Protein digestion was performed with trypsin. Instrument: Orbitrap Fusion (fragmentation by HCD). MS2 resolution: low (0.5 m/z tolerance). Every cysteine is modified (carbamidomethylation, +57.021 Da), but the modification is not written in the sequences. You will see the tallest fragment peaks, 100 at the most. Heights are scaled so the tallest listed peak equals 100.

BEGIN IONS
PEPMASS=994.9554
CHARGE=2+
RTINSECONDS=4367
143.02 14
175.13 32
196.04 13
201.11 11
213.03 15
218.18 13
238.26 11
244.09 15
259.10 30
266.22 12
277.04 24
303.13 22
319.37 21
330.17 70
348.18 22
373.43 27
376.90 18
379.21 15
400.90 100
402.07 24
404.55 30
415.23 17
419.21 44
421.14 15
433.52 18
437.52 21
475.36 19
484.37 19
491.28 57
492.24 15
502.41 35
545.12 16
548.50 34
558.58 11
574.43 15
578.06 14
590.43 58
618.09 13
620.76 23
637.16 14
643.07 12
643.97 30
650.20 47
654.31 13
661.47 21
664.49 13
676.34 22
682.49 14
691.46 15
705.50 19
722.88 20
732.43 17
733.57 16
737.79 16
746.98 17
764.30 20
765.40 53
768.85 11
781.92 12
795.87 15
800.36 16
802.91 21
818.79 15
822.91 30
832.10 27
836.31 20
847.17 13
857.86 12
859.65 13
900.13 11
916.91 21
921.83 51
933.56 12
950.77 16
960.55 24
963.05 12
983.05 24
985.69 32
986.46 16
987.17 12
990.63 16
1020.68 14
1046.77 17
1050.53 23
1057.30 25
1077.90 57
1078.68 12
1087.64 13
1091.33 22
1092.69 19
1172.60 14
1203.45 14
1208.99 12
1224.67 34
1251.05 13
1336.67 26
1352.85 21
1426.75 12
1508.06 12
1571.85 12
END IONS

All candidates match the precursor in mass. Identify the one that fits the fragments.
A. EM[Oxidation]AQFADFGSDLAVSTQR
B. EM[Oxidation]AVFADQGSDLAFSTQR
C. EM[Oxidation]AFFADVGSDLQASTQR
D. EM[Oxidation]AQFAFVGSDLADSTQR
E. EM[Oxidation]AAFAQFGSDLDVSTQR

Result: E, EM[Oxidation]AAFAQFGSDLDVSTQR.

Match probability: 0.99
Labelled peaks:
ion	m/z
y(1)	175.13
y(2)	303.13
y(4)	491.28
y(5)	590.43
y(6)	705.50
y(8)	933.56
y(9)	1020.68
y(11)	1224.67
y(12)	1352.85
b(2)	277.04
b(3)	348.18
b(4)	419.21
b(7)	765.40
b(2)-H2O	259.10
b(3)-H2O	330.17
precursor-H2O(2+)	985.69
y(4)+i	492.24